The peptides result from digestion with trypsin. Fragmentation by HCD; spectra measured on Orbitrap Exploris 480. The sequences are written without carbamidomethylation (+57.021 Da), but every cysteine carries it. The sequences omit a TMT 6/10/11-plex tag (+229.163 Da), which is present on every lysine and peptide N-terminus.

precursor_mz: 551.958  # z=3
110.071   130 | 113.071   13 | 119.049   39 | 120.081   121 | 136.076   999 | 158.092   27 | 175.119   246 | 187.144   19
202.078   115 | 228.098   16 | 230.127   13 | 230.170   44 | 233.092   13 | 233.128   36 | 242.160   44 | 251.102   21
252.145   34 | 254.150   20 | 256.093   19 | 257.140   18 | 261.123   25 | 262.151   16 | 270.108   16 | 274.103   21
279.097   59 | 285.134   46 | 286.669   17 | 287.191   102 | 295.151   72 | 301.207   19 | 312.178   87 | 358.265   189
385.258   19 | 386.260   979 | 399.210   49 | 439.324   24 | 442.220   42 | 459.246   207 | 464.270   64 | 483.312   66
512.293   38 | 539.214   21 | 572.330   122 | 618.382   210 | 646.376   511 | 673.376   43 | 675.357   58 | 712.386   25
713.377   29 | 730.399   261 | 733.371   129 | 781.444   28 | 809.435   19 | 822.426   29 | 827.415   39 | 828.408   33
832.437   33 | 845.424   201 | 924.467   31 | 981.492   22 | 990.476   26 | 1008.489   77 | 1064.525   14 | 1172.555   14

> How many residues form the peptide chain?
Its length is 12 residues.

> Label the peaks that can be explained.
imm Y 136.076
b2 386.260
b4 646.376
y6 730.399
y1 175.119
a4 618.382
y3 459.246
y7 845.424
a2 358.265
imm H 110.071
y4 572.330
imm F 120.081
b1 287.191
y2 312.178
y8 1008.489
y2-NH3 295.151
b3 483.312
int(YD) 279.097
int(FH) 285.134
tag ion 230.170
y5 673.376
y3-NH3 442.220
y7-H2O 827.415
int(PY-CO) 233.128
b6 924.467
y6-NH3 713.377
a5 781.444
y1-NH3 158.092
y8-H2O 990.476
int(PY) 261.123
y6-H2O 712.386
b7 981.492
int(YD-CO) 251.102
int(PYYD) 539.214
int(DGT) 274.103
int(DGT-H2O) 256.093
b5 809.435
int(FH-CO) 257.140
y4^2 286.669
b8-H2O 1064.525
y3^2 230.127

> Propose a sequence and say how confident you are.
- GVPYYDGTIFHR	very strong